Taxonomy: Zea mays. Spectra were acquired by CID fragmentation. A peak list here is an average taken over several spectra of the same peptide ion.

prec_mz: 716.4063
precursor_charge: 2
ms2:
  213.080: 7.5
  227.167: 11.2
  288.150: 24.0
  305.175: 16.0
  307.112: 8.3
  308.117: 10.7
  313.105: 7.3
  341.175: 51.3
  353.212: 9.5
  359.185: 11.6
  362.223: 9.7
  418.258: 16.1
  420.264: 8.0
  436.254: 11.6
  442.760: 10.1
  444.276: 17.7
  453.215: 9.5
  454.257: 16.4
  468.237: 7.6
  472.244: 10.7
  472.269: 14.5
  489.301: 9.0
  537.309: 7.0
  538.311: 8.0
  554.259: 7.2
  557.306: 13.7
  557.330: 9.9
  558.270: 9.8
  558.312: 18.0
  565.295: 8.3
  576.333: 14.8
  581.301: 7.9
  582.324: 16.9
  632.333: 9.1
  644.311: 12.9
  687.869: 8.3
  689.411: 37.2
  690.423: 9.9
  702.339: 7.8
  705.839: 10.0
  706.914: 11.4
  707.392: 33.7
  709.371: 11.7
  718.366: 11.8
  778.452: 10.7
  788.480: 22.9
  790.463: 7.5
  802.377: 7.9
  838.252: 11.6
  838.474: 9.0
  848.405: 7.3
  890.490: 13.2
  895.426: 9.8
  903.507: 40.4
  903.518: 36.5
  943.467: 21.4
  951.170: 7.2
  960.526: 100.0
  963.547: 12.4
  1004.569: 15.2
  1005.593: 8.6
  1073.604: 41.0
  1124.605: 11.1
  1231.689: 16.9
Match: SLSALGDVISALASK
Match confidence: 0.99
Formula: C62H110N16O22
Calculated mass: 1430.7981 Da
Matched intensity: 57%
Fragment ions:
* 305.175 = y3
* 418.258 = y4
* 489.301 = y5
* 576.333 = y6
* 689.411 = y7
* 788.480 = y8
* 903.518 = y9
* 960.526 = y10
* 1073.604 = y11
* 537.309 = y11 2+
* 1231.689 = y13
* 288.150 = b3
* 359.185 = b4
* 472.269 = b5
* 644.311 = b7
* 943.467 = b10
* 558.312 = y6-H2O
* 472.244 = y10-NH3 2+
* 341.175 = b4-H2O
* 454.257 = b5-H2O
* 838.474 = b9-H2O
* 444.276 = a5
* 707.392 = parent-H2O 2+
* 690.423 = y7 iso1